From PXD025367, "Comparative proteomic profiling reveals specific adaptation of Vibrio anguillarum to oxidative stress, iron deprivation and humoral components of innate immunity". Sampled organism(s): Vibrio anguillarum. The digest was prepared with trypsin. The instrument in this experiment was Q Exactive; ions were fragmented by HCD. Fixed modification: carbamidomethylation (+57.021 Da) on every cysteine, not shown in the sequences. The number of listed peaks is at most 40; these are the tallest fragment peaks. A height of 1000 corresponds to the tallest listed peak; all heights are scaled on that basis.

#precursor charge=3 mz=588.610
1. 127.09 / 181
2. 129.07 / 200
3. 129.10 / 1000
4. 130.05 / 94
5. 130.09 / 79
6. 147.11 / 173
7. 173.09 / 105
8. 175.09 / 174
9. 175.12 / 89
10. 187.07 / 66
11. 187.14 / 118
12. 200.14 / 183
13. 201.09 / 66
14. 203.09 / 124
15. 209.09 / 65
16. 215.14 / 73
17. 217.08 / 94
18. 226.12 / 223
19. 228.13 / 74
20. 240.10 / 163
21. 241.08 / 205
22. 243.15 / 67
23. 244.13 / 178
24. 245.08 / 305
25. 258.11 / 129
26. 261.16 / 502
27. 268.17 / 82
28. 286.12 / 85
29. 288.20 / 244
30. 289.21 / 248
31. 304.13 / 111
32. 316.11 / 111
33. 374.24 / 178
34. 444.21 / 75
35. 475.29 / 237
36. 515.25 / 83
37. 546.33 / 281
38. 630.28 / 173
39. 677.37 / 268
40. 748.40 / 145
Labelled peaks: 129.10 [y1-H2O]; 130.09 [y1-NH3]; 147.11 [y1]; 200.14 [b2]; 243.15 [y2-H2O]; 244.13 [y2-NH3]; 261.16 [y2]; 286.12 [internal MAT-H2O]; 304.13 [internal MAT]; 316.11 [internal DEA]; 374.24 [y3]; 444.21 [b4]; 475.29 [y4]; 515.25 [b5]; 546.33 [y5]; 630.28 [b6]; 677.37 [y6]; 748.40 [y7]
Potential peptides:
1. AKDEADEQEAMATLNK [0.99]
Elemental formula: C71H118N20O30S
Theoretical neutral mass: 1762.8043 Da
Explained intensity: 56%
Backbone bonds with an ion: 11 of 15
From protein: 30S ribosomal protein S1 (rpsA, A0A191W300)
Residues: 521-536
Protein's organism: Vibrio anguillarum
Order not shown by the fragments: A1-K2, D3-E4, E7-E9